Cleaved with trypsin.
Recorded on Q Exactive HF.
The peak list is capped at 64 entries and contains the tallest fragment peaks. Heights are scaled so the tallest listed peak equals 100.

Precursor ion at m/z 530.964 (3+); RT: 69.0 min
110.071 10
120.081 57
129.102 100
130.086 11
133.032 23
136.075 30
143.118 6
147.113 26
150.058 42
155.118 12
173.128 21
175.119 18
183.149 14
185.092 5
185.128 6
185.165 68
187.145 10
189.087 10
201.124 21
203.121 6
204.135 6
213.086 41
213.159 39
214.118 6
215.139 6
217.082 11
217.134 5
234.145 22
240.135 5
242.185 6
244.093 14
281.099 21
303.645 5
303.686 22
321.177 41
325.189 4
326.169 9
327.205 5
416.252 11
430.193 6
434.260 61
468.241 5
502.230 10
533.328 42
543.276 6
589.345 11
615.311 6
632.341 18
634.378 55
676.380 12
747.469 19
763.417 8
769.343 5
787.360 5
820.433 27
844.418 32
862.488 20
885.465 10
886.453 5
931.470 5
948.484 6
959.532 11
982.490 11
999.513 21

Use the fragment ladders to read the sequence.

Given a precursor m/z of 530.964 and a charge of 3+, the neutral mass equals 1589.870 Da.

Series: y; read from: C-terminus; start: water plus a proton (19.018):
y1 147.113: +128.095 = K
y2 234.145: +87.032 = S
y3 321.177: +87.032 = S
y4 434.260: +113.083 = L/I
y5 533.328: +99.068 = V
y6 634.378: +101.050 = T
y7 747.469: +113.091 = L/I
y8 862.488: +115.019 = D
y9 959.532: +97.044 = P
End of the y ladder to MH+: 631.35 = a stretch that the mass alone does not identify

Reading from the N-terminal end, the b series starts at a proton (1.007):
b2 242.185: +241.178 = a mass that would fit K + L/I
b? 632.341: +390.156 = a stretch that the mass alone does not identify
b? 844.418: +212.077 = a mass that would fit D + P

What the steps support is [241.178 Da][390.156 Da]PDLTVLSSK; they leave the rest open. L is written for L/I.

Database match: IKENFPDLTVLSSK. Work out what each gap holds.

- IK: calculated 241.179, observed 241.178
- ENF: calculated 390.154, observed 390.156
The whole peptide comes to 1589.866 Da, against 1589.870 measured.

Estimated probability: 99%
Matched peaks: 147.113 -> y1 | 234.145 -> y2 | 321.177 -> y3 | 434.260 -> y4 | 533.328 -> y5 | 634.378 -> y6 | 747.469 -> y7 | 862.488 -> y8 | 959.532 -> y9 | 242.185 -> b2 | 632.341 -> b5 | 844.418 -> b7 | 129.102 -> y1-H2O | 130.086 -> y1-NH3 | 416.252 -> y4-H2O | 468.241 -> b4-NH3 | 615.311 -> b5-NH3 | 326.169 -> int PDL | 120.081 -> Imm-F